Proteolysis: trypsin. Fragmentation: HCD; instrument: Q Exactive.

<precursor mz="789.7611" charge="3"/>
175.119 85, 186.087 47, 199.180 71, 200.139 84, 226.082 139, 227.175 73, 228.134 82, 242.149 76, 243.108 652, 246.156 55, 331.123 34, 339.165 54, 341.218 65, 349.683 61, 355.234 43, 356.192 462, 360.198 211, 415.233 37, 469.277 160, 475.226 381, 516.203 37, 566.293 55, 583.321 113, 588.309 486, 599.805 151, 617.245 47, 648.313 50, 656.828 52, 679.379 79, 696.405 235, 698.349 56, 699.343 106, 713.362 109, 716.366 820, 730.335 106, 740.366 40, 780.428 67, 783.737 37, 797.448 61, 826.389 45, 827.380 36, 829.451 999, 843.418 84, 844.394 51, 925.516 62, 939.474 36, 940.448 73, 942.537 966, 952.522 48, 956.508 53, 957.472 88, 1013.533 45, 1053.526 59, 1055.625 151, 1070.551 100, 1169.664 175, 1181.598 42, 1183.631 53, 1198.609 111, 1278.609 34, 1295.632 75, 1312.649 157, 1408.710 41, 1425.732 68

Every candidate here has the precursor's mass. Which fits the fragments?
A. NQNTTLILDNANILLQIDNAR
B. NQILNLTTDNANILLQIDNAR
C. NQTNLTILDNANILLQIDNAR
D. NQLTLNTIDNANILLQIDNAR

Select B (NQILNLTTDNANILLQIDNAR). Totals of matched b and y ions: 16 for A, 21 for B, 16 for C and 17 for D.

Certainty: firm, 99%
Peak assignments: 175.119 is y1, 186.087 is int. NA, 199.180 is int. IL-CO, 200.139 is int. LN-CO, 226.082 is b2-NH3, 227.175 is int. IL, 228.134 is int. LN, 242.149 is int. QI, 243.108 is b2, 246.156 is y2, 331.123 is int. TDN, 339.165 is b3-NH3, 341.218 is int. ILN, 349.683 is y6-H2O++, 355.234 is int. QIL, 356.192 is b3, 360.198 is y3, 415.233 is y7++, 469.277 is b4, 475.226 is y4, 566.293 is b5-NH3, 583.321 is b5, 588.309 is y5, 679.379 is b6-NH3, 696.405 is b6, 699.343 is y6-NH3, 716.366 is y6, 780.428 is b7-NH3, 797.448 is b7, 829.451 is y7, 925.516 is y8-NH3, 942.537 is y8, 1013.533 is b9, 1055.625 is y9, 1169.664 is y10, 1198.609 is b11, 1295.632 is b12-NH3, 1312.649 is b12, 1408.710 is b13-NH3, 1425.732 is b13